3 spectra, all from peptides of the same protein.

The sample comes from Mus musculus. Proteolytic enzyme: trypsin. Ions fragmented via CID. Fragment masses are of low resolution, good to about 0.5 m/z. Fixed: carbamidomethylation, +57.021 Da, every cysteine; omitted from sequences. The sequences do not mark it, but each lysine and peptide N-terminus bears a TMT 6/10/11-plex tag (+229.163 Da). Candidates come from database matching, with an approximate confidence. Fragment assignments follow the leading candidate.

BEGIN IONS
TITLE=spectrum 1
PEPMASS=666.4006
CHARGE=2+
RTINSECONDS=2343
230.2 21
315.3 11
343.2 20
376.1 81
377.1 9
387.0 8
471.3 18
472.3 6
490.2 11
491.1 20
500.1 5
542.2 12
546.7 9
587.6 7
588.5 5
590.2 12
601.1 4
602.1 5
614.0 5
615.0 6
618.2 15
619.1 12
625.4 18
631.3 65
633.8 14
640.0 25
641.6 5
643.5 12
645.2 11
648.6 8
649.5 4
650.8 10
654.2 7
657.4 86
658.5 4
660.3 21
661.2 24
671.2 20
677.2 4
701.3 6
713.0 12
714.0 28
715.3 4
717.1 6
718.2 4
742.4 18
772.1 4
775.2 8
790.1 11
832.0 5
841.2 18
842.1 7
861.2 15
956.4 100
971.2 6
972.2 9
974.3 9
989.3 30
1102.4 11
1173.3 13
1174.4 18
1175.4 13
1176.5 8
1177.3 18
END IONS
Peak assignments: 956.4 b7, 657.4 precursor-H2O++, 376.1 y1, 989.3 y7, 661.2 y4, 343.2 b1, 491.1 y2, 671.2 b4, 742.4 b5, 471.3 b2, 841.2 b6, 861.2 y6, 590.2 y3, 542.2 b3, 790.1 y5, 377.1 y1 13C, 654.2 b4-NH3, 842.1 b6 13C, 472.3 b2 13C
ID: IQAEAVDK
Estimated confidence: 0.99

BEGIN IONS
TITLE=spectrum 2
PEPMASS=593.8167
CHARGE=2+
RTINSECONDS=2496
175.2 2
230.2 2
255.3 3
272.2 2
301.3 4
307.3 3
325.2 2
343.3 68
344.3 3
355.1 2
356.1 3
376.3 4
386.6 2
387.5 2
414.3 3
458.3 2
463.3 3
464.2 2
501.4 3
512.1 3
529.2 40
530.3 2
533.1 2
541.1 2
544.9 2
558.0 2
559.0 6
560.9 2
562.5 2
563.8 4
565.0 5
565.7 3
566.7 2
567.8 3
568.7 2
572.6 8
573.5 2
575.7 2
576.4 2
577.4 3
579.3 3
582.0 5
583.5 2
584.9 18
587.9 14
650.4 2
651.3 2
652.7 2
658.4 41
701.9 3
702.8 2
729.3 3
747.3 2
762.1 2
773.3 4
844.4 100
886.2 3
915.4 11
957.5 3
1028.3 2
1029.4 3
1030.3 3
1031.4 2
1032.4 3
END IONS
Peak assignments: 844.4 b6, 343.3 y3, 658.4 y6 or b4, 529.2 y5 or b3, 584.9 precursor-H2O++, 915.4 b7, 301.3 b1, 773.3 y7, 729.3 b5, 414.3 b2, 501.4 a3, 175.2 y1, 272.2 y2
ID: ALDEADAPR
Estimated confidence: 0.99

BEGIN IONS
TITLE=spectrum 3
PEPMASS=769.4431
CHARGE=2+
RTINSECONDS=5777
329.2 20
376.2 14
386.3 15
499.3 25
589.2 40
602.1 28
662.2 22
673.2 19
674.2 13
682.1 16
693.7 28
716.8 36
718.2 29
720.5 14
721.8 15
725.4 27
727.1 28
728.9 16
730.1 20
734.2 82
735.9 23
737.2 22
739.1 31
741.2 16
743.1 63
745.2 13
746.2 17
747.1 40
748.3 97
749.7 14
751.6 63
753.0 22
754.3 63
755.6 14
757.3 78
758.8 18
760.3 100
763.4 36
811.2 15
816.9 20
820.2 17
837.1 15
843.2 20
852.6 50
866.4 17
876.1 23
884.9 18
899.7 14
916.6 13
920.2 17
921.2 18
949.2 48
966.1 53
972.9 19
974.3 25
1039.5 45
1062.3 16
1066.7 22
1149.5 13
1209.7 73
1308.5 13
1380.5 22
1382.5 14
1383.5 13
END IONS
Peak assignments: 760.3 precursor-H2O++, 1209.7 y11, 949.2 b7, 1039.5 y9, 589.2 y5, 763.4 b5, 718.2 y6, 499.3 b3, 662.2 b4, 329.2 b1, 386.3 b2, 1149.5 b9, 745.2 b5-H2O
ID: VGLYTGEISITR
Estimated confidence: 0.99

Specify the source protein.
Protocadherin alpha-10 (Pcdha10, Q91Y20).

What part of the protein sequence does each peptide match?
IQAEAVDK (319-326), VGLYTGEISITR (625-636), ALDEADAPR (637-645).

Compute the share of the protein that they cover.
Coverage = 29/946 residues = 3%.